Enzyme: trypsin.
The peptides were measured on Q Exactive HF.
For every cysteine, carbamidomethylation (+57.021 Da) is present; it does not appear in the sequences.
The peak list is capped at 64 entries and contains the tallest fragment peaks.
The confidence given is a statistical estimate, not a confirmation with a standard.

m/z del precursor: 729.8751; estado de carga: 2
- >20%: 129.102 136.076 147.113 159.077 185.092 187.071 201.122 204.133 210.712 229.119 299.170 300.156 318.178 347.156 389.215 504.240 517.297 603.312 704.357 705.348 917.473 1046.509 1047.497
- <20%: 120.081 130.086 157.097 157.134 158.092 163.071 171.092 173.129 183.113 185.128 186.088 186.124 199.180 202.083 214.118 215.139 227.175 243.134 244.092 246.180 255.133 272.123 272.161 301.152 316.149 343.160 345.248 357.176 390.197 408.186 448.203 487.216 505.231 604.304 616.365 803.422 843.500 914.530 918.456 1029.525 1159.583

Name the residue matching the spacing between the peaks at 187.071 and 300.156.
The gap is 113.085, which matches leucine or isoleucine (L/I), residue mass 113.084.

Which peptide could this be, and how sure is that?
DALLENVTVDANGK [confident, 99%]

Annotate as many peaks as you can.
{"129.10": "y1-H2O+", "130.09": "y1-NH3+", "147.11": "y1+", "157.13": "int. AL-CO", "158.09": "int. AN-CO", "159.08": "a2+", "173.13": "int. VT-CO", "183.11": "int. VT-H2O", "185.13": "int. AL", "186.09": "int. AN", "186.12": "y2-H2O+", "187.07": "b2+", "199.18": "int. LL-CO", "201.12": "int. VT", "204.13": "y2+", "214.12": "int. NV", "215.14": "int. LE-CO", "227.18": "int. LL", "243.13": "int. LE", "244.09": "int. EN", "272.16": "a3+", "300.16": "b3+", "301.15": "y3-NH3+", "316.15": "int. TVD", "318.18": "y3+", "343.16": "int. ENV", "357.18": "int. LEN", "389.22": "y4+", "487.22": "y5-NH3+", "504.24": "y5+", "603.31": "y6+", "704.36": "y7+", "705.35": "y7+ iso1", "803.42": "y8+", "917.47": "y9+", "1046.51": "y10+", "1047.50": "y10+ iso1", "1159.58": "y11+"}

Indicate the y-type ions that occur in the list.
y1, y2, y3, y4, y5, y6, y7, y8, y9, y10 and y11.

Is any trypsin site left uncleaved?
It has none.